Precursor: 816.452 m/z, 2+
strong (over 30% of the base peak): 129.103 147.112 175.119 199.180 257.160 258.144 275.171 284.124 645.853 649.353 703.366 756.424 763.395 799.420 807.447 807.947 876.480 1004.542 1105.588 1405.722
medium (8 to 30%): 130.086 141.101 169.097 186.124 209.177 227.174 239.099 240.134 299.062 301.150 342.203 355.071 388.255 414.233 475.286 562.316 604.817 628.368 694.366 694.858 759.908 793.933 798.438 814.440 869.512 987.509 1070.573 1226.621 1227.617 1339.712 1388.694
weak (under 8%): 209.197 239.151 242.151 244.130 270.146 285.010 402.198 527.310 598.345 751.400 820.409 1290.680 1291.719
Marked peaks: 147.112: y(1) +K, 275.171: y(2) +Q, 388.255: y(3) +L, 475.286: y(4) +S, 562.316: y(5) +S, 649.353: y(6) +S, 763.395: y(7) +N, 876.480: y(8) +L, 1004.542: y(9) +Q, 1105.588: y(10) +T, 1290.680: y(11) +K[Carbamidomethyl], 645.853: y(11)++, 1405.722: y(12) +D, 703.366: y(12)++, 759.908: y(13)++ +I, 227.174: b(2) +II, 342.203: b(3) +D, 527.310: b(4) +K[Carbamidomethyl], 628.368: b(5) +T, 756.424: b(6) +Q, 869.512: b(7) +L, 1070.573: b(9) +NS, 129.103: y(1)-H2O, 130.086: y(1)-NH3, 257.160: y(2)-H2O, 258.144: y(2)-NH3, 987.509: y(9)-NH3, 1388.694: y(12)-NH3, 694.366: y(12)-H2O++, 694.858: y(12)-NH3++, 751.400: y(13)-NH3++, 1226.621: b(11)-H2O, 1227.617: b(11)-NH3, 1339.712: b(12)-H2O, 199.180: a(2), 807.447: p-H2O++, 807.947: p-NH3++, 242.151: internal QL, 301.150: internal DK[Carbamidomethyl], 402.198: internal DK[Carbamidomethyl]T, 414.233: internal IDK[Carbamidomethyl]
Leading candidate: IIDK[Carbamidomethyl]TQLNSSSLQK
How sure: 90%
Lower-ranked matches: nothing close
Modifications: carbamidomethylation on K4; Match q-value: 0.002; From protein: Serine/threonine-protein kinase MARK2 (MARK2, Q7KZI7); Protein's organism: Homo sapiens; Observed mass: 1630.889 Da

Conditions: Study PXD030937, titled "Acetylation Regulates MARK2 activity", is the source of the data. The sample was sourced from Homo sapiens. Experimental condition: strain: 293A; material: immunopurified MARK2 gel band from transfected cells; genotype: MARK2-K82R (kinase inactive) overexpression. The protease used was trypsin. Acquired on Q Exactive HF with HCD.